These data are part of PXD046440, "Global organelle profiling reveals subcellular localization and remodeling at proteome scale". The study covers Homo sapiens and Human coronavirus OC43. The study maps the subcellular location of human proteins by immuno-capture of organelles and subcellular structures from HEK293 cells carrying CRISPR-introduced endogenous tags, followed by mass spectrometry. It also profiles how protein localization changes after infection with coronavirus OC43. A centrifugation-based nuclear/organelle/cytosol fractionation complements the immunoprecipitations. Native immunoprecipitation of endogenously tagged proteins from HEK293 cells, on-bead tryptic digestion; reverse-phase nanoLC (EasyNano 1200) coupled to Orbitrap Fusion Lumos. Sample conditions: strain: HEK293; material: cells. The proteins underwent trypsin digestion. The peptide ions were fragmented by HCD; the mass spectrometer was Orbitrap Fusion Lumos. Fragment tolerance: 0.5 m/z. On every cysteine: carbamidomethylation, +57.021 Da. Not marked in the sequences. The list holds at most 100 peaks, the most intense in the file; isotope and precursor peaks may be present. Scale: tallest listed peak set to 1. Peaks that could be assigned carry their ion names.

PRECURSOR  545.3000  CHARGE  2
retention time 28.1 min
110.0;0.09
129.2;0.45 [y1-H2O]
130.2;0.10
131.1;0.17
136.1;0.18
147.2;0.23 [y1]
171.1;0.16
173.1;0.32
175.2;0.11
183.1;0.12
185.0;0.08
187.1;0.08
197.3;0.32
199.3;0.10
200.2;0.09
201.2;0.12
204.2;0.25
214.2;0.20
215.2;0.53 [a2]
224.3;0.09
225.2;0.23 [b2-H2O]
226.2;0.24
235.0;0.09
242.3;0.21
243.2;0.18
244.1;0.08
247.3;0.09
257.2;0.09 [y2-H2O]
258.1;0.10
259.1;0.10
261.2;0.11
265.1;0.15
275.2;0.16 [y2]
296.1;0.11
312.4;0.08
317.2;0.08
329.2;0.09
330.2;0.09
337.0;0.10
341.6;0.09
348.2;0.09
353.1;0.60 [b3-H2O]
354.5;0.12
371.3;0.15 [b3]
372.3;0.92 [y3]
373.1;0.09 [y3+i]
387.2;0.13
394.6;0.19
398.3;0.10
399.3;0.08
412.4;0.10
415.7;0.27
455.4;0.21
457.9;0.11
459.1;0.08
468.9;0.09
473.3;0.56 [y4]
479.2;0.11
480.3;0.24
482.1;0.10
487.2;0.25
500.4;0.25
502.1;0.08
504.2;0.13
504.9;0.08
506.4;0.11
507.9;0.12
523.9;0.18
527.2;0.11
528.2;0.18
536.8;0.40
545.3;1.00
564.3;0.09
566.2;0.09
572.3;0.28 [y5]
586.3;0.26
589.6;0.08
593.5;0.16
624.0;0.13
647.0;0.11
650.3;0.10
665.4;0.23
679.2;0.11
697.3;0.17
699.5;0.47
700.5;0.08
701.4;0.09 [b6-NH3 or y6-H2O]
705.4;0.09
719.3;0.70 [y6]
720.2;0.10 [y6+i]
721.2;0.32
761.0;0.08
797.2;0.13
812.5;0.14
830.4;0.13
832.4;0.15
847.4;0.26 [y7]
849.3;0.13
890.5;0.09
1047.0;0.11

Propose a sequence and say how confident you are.
ELQFVTPQK
Estimated confidence: 99%

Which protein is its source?
Protein WWC2 (WWC2, Q6AWC2, Homo sapiens), residues 357 to 365.

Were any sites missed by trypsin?
No, none.

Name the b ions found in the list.
b3.